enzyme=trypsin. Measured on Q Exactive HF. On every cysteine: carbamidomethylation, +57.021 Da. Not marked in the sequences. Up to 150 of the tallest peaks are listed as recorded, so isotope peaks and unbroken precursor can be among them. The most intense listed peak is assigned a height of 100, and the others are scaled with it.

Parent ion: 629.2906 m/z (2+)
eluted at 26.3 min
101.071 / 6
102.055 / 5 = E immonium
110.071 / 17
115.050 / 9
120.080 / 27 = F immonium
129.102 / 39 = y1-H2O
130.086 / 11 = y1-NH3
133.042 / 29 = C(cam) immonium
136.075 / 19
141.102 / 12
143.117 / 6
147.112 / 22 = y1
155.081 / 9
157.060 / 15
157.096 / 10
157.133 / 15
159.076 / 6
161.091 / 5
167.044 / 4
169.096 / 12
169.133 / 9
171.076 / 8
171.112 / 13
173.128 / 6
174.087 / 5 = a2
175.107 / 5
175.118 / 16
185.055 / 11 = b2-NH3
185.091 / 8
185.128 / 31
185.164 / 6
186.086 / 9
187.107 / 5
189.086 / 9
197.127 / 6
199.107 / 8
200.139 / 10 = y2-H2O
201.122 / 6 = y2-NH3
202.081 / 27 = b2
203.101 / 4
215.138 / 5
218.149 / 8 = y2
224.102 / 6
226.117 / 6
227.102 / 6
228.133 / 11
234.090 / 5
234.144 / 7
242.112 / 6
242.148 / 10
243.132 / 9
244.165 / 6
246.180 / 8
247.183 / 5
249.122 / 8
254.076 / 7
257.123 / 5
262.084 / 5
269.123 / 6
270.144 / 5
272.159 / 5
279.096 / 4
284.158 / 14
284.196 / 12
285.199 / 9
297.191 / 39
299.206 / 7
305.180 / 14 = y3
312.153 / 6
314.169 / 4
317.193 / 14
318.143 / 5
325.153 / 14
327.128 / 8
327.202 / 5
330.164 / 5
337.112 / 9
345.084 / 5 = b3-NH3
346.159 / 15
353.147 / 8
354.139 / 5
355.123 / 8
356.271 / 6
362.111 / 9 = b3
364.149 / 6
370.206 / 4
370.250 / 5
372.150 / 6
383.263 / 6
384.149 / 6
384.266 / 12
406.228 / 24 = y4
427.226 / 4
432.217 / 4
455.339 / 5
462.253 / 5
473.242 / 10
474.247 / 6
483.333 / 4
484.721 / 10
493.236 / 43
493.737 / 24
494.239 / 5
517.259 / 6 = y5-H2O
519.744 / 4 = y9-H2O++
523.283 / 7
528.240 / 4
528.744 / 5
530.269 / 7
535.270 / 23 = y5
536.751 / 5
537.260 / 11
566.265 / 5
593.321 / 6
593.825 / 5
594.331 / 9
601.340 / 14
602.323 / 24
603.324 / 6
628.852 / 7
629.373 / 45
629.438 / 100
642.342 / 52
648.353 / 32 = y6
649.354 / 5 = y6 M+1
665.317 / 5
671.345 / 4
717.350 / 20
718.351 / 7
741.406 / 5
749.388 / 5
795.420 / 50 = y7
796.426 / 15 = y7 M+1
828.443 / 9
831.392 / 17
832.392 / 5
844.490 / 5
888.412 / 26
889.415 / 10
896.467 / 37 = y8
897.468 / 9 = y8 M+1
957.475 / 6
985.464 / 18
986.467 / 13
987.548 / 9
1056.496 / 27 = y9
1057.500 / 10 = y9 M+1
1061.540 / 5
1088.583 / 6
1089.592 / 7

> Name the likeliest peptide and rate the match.
SNCTFLETSAK (confidence 99%)

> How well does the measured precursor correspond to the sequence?
The calculated value is m/z 629.2926, and the resulting error is -3.2 ppm.

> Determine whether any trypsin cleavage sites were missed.
There are none.